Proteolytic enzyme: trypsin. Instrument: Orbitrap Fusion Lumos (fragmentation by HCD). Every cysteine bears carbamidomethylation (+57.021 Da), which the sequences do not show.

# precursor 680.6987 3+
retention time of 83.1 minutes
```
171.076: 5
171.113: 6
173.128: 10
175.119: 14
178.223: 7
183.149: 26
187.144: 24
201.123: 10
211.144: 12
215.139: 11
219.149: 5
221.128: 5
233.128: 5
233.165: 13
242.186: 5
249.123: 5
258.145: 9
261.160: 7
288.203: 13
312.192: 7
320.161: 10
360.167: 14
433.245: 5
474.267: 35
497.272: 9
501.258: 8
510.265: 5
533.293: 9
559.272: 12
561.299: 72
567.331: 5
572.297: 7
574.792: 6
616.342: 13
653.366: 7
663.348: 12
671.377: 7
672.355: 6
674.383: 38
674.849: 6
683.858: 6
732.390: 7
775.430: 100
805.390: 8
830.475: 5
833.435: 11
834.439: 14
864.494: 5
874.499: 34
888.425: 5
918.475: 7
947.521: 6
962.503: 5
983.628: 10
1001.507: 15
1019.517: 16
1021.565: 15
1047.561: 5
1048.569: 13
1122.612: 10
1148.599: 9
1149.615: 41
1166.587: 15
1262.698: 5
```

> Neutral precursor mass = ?
Neutral mass: 2039.074 Da; formula: (m/z − 1.00728) × 3.

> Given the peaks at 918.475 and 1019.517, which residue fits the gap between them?
Measured gap 101.042 versus residue mass 101.048: a match to threonine (T).

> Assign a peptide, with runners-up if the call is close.
IKNM[Oxidation]NSTLTFVTLSGELR
Certainty: firm, 99%

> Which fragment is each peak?
internal VT-CO 173.128, y1 175.119, internal TL-CO 187.144, internal VT 201.123, internal TL 215.139, internal TF-CO 221.128, b2 242.186, internal TF 249.123, internal LSG 258.145, y2 288.203, y4 474.267, b9-H2O++ 501.258, b9++ 510.265, y5 561.299, b10-H2O++ 574.792, y6 674.383, b12-H2O++ 674.849, b12++ 683.858, y7 775.430, b7 805.390, y8 874.499, b8 918.475, b9-H2O 1001.507, b9 1019.517, y9 1021.565, y10 1122.612, b10 1166.587

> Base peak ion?
m/z 775.430 is identified as y7, representing the last 7 residues (TLSGELR), charge 1+.